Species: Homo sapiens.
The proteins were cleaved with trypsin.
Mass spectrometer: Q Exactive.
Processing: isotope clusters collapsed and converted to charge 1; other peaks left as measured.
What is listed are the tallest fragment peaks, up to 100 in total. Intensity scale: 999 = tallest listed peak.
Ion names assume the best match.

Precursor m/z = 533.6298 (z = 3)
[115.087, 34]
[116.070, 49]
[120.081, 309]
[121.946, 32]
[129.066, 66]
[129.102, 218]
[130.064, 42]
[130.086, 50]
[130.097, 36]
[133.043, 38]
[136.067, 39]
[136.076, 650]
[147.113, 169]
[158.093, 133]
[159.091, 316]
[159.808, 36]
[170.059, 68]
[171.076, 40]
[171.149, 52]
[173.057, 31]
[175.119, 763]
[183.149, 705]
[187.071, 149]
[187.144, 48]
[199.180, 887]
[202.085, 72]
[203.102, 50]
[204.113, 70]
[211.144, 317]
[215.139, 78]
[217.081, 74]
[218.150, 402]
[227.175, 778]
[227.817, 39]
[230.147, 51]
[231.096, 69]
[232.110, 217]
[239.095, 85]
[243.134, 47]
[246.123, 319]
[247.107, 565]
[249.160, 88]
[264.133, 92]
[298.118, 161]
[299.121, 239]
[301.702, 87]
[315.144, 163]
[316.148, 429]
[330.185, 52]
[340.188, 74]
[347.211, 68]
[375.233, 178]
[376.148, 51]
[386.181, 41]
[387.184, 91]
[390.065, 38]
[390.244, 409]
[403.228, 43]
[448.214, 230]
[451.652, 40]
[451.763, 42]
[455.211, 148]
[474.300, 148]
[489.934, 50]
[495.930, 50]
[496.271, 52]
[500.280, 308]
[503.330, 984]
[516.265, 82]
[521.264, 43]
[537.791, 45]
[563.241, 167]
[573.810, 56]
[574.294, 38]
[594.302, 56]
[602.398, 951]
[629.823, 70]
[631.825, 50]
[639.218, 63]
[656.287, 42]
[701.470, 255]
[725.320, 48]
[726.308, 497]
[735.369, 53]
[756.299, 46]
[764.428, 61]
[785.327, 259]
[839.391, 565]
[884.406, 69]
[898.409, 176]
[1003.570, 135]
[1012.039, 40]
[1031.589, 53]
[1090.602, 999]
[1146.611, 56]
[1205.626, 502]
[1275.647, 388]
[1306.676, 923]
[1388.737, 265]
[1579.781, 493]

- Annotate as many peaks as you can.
  y1 +K = 147.113 | y3 +SR = 390.244 | y4 +L = 503.330 | y5 +V = 602.398 | y5^2+ = 301.702 | y6 +V = 701.470 | y10 = 1031.589 | y11 +D = 1146.611 | y11^2+ = 573.810 | y12 +E = 1275.647 | y13 +I = 1388.737 | b2 +IP = 211.144 | b9 = 898.409 | y1-H2O = 129.102 | y1-NH3 = 130.086 | y12-NH3^2+ = 629.823 | a2 = 183.149 | int. PIE = 340.188 | int. PIED = 455.211

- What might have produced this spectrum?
  * IPIEDGSGEVVLSRK	very high